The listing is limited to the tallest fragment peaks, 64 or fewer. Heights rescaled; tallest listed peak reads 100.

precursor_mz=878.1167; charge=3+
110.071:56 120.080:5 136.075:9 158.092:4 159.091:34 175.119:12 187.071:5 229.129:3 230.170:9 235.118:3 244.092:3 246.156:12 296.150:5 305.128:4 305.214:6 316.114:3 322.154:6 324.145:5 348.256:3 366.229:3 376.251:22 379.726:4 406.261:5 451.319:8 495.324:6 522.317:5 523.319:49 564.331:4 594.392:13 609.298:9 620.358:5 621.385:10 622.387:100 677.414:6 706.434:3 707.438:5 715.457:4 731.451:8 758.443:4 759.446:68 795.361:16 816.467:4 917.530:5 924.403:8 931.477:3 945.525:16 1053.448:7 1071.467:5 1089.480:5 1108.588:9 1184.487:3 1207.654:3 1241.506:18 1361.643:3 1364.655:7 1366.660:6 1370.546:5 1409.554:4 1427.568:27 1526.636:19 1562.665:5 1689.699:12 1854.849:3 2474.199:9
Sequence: unassigned
Neutral mass: 2631.328 Da

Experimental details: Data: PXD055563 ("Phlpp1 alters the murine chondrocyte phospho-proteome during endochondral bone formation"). Sampled organism(s): Mus musculus. Sample conditions: material: chondrocytes; extract: total protein (unenriched); fraction: 03. The proteins had been digested by trypsin. Acquisition was done on Orbitrap Fusion Lumos.